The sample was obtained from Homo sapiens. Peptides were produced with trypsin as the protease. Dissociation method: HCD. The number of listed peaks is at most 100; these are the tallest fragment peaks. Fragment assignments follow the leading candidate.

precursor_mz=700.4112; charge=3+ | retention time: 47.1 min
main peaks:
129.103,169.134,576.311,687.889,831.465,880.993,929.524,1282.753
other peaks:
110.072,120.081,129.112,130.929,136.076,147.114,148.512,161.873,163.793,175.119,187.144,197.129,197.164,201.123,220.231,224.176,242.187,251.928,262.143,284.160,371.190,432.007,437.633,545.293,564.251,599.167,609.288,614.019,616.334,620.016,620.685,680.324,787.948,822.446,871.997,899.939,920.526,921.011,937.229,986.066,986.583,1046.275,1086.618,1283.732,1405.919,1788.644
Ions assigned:
175.119	y1 +R
576.311	y5
687.889	y12++
787.948	y14++ +SL
831.465	y15++ +S
880.993	y16++ +V
929.524	y17++ +P
620.016	y17+++
986.066	y18++ +L
242.187	b2 +KL
871.997	y16-H2O++
920.526	y17-H2O++
921.011	y17-NH3++
224.176	b2-H2O
169.134	int. PV-CO
197.129	int. PV
201.123	int. SL
284.160	int. PVS
371.190	int. PVSS
ID: KLPVSSLTISRLIDNISSR
Match confidence: 90%
Mods: none | Calculated monoisotopic mass: 2098.2110 Da | Precursor error: +0.4 ppm | Cleavages seen: 8 of 18 | Protein match: Small ribosomal subunit protein mS27 (MRPS27, Q92552) | Location: 64-82 | Taxon: Homo sapiens | Precursor neutral mass: 2098.212 Da